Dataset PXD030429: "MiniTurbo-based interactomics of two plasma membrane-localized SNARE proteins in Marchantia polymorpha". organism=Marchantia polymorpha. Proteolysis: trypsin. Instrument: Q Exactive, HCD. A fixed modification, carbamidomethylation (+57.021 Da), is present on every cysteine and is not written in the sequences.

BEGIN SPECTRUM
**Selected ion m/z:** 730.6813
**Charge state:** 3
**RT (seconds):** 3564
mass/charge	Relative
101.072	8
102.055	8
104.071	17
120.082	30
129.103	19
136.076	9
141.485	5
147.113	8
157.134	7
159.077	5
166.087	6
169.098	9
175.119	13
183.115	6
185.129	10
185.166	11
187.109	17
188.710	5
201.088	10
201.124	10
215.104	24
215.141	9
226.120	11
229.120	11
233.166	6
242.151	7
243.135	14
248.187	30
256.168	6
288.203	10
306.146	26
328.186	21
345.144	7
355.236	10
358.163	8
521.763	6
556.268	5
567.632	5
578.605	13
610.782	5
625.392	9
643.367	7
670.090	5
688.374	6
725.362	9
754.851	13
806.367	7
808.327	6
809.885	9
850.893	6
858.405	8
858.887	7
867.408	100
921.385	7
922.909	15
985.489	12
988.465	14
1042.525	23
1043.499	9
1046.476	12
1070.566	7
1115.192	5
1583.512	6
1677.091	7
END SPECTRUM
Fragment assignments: 175.119 y1 +R, 288.203 y2 +L, 806.367 y6, 921.385 y7 +D, 754.851 y12^2, 867.408 y14^2 +PQ, 988.465 y16^2 +LE, 215.104 b2 +VD, 328.186 b3 +L, 809.885 y13-H2O^2, 858.405 y14-H2O^2, 858.887 y14-NH3^2, 922.909 y15-H2O^2, 187.109 a2, 358.163 internal DLE, 101.072 imm(Q), 102.055 imm(E)
Shortlist:
1) VDLEPQTQETKDEEMELR, 0.90
Modifications: none
Formula: C90H148N24O37S
Calculated monoisotopic mass: 2189.0158 Da
Share of listed intensity explained: 38%
Measured neutral mass: 2189.022 Da